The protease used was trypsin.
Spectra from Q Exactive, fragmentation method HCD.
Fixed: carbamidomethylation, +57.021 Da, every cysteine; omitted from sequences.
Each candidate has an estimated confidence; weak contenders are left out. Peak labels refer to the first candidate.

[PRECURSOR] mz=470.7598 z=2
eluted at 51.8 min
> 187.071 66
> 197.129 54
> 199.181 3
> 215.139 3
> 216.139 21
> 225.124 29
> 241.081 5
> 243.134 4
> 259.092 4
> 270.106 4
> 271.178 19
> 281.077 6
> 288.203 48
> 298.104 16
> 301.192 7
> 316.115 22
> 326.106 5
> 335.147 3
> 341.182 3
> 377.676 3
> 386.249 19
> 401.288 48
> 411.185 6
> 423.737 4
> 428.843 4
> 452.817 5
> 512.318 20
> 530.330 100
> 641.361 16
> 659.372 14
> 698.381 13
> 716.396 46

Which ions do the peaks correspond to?
288.20: y2 +LR, 401.29: y3 +L, 530.33: y4 +E, 659.37: y5 +E, 716.40: y6 +G, 225.12: b2 +[Gln->pyro-Glu]-QL, 411.19: b4 +GE, 271.18: y2-NH3, 512.32: y4-H2O, 641.36: y5-H2O, 698.38: y6-H2O, 197.13: a2, 187.07: internal GE, 215.14: internal EL-CO, 241.08: internal EE-H2O, 243.13: internal EL, 259.09: internal EE, 298.10: internal GEE-H2O, 316.12: internal GEE

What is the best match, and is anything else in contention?
[Gln->pyro-Glu]-QLGEELLR
Confidence in the match: 0.99

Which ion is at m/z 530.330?
m/z 530.330 is assigned as y4, that is, the last 4 residues (ELLR), charge 1+.